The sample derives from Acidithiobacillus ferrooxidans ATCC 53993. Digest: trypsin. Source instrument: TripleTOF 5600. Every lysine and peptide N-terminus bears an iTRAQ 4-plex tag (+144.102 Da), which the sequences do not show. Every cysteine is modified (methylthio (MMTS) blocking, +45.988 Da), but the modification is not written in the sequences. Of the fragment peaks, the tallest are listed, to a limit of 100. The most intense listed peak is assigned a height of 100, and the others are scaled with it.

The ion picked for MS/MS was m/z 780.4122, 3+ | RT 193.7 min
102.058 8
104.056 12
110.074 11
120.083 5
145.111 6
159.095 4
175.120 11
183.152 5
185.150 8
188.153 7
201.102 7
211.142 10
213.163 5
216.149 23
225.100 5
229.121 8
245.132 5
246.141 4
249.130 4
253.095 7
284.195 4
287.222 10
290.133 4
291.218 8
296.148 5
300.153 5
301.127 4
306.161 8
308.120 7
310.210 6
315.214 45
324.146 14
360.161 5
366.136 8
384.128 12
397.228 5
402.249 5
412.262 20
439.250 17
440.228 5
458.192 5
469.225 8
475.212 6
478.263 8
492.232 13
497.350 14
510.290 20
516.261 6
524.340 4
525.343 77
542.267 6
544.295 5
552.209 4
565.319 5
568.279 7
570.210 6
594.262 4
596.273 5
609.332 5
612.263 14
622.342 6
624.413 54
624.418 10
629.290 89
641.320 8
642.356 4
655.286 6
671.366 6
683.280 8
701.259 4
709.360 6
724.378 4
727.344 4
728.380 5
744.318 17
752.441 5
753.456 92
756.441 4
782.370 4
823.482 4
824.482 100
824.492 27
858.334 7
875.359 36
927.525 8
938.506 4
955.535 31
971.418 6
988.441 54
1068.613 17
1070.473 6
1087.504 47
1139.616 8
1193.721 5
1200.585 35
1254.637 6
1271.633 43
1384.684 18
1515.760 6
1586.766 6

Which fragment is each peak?
y1 +R 175.120
y2 +M 306.161
y3 +W 492.232
y4 +H 629.290
y5 +D 744.318
y6 +M 875.359
y7 +I 988.441
y8 +V 1087.504
y9 +L 1200.585
y10 +A 1271.633
y11 +L 1384.684
y12 +M 1515.760
y13 +A 1586.766
b1 +A 216.149
b2 +V 315.214
b3 +P 412.262
b4 +I 525.343
b5 +V 624.418
b6 +E 753.456
b7 +A 824.492
b8 +M 955.535
b9 +L 1068.613
y3-NH3 475.212
y4-NH3 612.263
y6-NH3 858.334
y7-NH3 971.418
y8-NH3 1070.473
a1 188.153
a2 287.222
a4 497.350
PI internal 211.142
ML internal 245.132
ALV internal 284.195
VEA internal 300.153
VPI internal 310.210
MDH internal 384.128
PIVE internal 439.250
PIVEA internal 510.290
MDHW internal 570.210
H immonium 110.074

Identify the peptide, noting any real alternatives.
* AVPIVEAMLALVIMDHWMR, probability 99%